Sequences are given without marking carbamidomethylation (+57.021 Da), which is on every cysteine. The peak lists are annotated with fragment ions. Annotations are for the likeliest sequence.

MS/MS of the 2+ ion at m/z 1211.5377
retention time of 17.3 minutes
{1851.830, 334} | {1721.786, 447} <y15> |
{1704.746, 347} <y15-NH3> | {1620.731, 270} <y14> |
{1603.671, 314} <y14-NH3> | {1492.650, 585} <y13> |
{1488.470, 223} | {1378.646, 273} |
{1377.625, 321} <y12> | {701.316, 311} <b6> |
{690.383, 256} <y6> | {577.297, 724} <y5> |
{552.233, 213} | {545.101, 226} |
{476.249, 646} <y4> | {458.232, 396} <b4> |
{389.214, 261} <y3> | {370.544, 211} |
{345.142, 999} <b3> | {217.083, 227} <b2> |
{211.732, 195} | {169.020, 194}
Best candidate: SEQLNETQDTNNENDITSNQK
Estimated confidence: confident
PTMs: none | Formula: C94H152N30O45 | Error: +3.3 ppm | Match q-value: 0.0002

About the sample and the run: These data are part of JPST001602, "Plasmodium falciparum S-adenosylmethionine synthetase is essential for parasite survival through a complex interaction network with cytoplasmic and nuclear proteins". The sample: organism: Plasmodium falciparum; strain: NF54; extract: streptavidin pull-down of biotinylated proteins; method: nanoLC-MS/MS Orbitrap Exploris 480 DDA positive mode. The protease here was trypsin. The technique used to fragment the peptides was HCD.